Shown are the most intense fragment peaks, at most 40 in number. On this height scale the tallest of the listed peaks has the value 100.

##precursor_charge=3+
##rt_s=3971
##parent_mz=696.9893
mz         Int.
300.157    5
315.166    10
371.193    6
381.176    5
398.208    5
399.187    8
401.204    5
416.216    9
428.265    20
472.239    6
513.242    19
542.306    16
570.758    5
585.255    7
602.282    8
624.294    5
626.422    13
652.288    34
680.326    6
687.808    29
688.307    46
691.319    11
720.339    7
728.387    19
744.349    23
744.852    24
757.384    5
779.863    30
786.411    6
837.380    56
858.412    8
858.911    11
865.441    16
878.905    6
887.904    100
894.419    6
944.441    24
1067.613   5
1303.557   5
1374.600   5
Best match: SNITDALAYDC(+57.02)HWNPVGR (prob. 99%)
Formula: C90H133N27O29S; Intensity explained: 88%; Neutral mass: 2087.946 Da; Residues whose order the peaks leave open: S1-N2, P15-R18
Labelled peaks:
| m/z | ion |
|---|---|
| 887.904 | y15++ |
| 837.380 | y14++ |
| 688.307 | y11++ M+1 |
| 652.288 | y10++ |
| 779.863 | y13++ |
| 687.808 | y11++ |
| 944.441 | y16++ |
| 744.852 | y12++ M+1 |
| 744.349 | y12++ |
| 428.265 | y4 |
| 513.242 | y8++ |
| 728.387 | y6 |
| 542.306 | y5 |
| 865.441 | y7 |
| 691.319 | prec-NH3+++ |
| 315.166 | b3 |
| 416.216 | b4 |
| 399.187 | b4-NH3 |
| 602.282 | b6 |
| 585.255 | b6-NH3 |
| 371.193 | int(DALA) |
| 786.411 | b8 |
| 878.905 | y15-H2O++ |
| 300.157 | int(DAL) |
| 401.204 | int(ITDA) |
| 398.208 | b4-H2O |
| 1374.600 | y11 |
| 1303.557 | y10 |
| 570.758 | y9++ |

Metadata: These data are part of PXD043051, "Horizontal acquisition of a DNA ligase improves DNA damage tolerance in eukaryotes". Species sampled: Adineta vaga. The sample: material: whole animal soluble protein extract. Protease for the digest: trypsin. Instrument for these spectra: timsTOF Pro.